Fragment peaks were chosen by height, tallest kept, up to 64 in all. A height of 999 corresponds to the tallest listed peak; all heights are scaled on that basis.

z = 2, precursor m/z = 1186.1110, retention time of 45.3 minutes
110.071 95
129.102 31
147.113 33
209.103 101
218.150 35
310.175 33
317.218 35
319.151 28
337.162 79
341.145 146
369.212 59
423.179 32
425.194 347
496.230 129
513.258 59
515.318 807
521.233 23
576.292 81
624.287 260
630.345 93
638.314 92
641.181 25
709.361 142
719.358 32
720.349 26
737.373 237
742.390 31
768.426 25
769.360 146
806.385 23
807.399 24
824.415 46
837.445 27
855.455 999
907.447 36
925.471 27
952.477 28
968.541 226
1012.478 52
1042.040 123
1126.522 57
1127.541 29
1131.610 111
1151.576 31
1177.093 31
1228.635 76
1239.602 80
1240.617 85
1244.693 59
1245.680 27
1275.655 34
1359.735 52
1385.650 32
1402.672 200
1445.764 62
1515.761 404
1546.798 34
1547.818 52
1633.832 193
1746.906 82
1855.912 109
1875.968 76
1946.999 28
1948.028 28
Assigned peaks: {"y_1 +K": 147.11, "y_2 +A": 218.15, "y_3 +V": 317.22, "y_5 +PT": 515.32, "y_6 +D": 630.35, "y_8 +PQ": 855.46, "y_9 +L": 968.54, "y_10 +Y": 1131.61, "y_11 +L": 1244.69, "y_13 +SN": 1445.76, "y_14 +T": 1546.80, "y_15 +S": 1633.83, "y_16 +I": 1746.91, "y_19++ +HAQ": 1042.04, "b_3 +TWH": 425.19, "b_4 +A": 496.23, "b_5 +Q": 624.29, "b_6 +I": 737.37, "b_7 +S": 824.42, "b_9 +TS": 1012.48, "b_10 +N": 1126.52, "b_11 +L": 1239.60, "b_12 +Y": 1402.67, "b_13 +L": 1515.76, "b_16 +PQD": 1855.91, "y_1-H2O": 129.10, "y_8-H2O": 837.45, "b_6-H2O": 719.36, "b_6-NH3": 720.35, "b_7-H2O": 806.39, "b_8-H2O": 907.45, "b_12-NH3": 1385.65, "prec-NH3++": 1177.09, "internal HA": 209.10, "internal HAQ": 337.16, "internal PQD": 341.15, "internal PTVA": 369.21, "internal PQDPTV": 638.31, "immonium H": 110.07}
Sequences that fit: {"TWHAQISTSNLYLPQDPTVAK at M+1": "90%"}
Theoretical neutral mass: 2369.2016 Da | Intensity explained: 82% | Cleavages seen: 17 of 20 | Protein's organism: Homo sapiens | Order not shown by the fragments: T1-W2, P14-Q15, P17-T18

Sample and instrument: Organism: Homo sapiens. Cleaved with trypsin. The fragments were produced by HCD.